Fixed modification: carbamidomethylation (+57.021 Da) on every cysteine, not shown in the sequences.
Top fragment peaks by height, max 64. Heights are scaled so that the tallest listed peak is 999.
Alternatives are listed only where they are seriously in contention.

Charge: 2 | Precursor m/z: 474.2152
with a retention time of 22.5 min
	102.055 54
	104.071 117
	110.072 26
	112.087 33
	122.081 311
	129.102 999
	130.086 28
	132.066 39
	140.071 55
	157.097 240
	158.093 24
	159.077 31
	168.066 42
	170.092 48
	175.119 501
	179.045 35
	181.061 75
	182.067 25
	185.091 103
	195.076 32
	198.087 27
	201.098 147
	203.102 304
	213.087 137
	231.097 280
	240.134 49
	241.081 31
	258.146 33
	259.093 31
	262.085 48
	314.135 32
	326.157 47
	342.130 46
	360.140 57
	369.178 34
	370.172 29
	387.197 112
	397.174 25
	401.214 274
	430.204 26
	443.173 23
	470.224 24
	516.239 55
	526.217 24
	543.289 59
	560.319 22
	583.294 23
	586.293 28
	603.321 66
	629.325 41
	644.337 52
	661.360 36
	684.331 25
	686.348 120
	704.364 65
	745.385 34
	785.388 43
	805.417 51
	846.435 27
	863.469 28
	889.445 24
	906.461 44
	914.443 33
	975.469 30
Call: NM(ox)GLDPER
Posterior probability: 0.99
PTMs: oxidation on M2 | Formula: C37H62N12O15S | Monoisotopic mass: 946.4178 Da | Precursor mass error: -2.1 ppm | Share of listed intensity explained: 21% | Protein: Phenylalanine--tRNA ligase alpha subunit (pheS, Q1LP76)
Interpreted peaks:
175.119,y_1
401.214,y_3
686.348,y_6
516.239,y_4
102.055,E immonium
262.085,b_2
629.325,y_5
112.087,R-17 immonium
198.087,b_2-64
158.093,y_1-17

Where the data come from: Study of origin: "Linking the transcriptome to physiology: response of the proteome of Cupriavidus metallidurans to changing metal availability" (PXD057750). The origin of the sample is Cupriavidus metallidurans CH34. Sample details: medium: Tris-buffered mineral salt medium with sodium gluconate. The sample was digested using trypsin. The measurements used Orbitrap Exploris 480 as the mass spectrometer and HCD for fragmentation.